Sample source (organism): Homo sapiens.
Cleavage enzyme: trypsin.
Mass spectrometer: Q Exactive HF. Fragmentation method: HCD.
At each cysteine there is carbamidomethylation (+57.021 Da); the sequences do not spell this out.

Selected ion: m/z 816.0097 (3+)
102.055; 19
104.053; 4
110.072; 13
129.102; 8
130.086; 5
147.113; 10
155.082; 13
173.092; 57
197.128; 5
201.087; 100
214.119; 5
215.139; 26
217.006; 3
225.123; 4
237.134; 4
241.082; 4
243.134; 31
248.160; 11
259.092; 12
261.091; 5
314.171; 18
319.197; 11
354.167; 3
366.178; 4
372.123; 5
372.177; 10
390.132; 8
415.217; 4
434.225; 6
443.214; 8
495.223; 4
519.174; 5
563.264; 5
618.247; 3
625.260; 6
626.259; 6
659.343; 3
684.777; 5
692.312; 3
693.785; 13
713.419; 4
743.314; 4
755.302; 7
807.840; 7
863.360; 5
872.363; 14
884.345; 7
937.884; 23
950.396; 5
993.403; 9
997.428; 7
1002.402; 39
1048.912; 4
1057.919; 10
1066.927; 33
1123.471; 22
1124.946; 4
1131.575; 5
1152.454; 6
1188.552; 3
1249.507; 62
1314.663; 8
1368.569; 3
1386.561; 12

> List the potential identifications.
AELEEMEEVHPSDEEEEDATK (firm, 99%)

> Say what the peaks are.
147.113	y1
248.160	y2
319.197	y3
434.225	y4
563.264	y5
692.312	y6
950.396	y8
1152.454	y10
1249.507	y11
625.260	y11(2+)
1386.561	y12
693.785	y12(2+)
743.314	y13(2+)
807.840	y14(2+)
872.363	y15(2+)
937.884	y16(2+)
1002.402	y17(2+)
1066.927	y18(2+)
1123.471	y19(2+)
201.087	b2
314.171	b3
443.214	b4
129.102	y1-H2O
130.086	y1-NH3
684.777	y12-H2O(2+)
863.360	y15-H2O(2+)
993.403	y17-H2O(2+)
1057.919	y18-H2O(2+)
173.092	a2
415.217	a4
215.139	int EL-CO
225.123	int EL-H2O
237.134	int VH
241.082	int EE-H2O
243.134	int EL
259.092	int EE
261.091	int EM
354.167	int ELE-H2O
366.178	int EVH
372.123	int EEM-H2O
372.177	int ELE
390.132	int EEM
495.223	int EEVH
519.174	int EEME
102.055	E immonium
104.053	M immonium
110.072	H immonium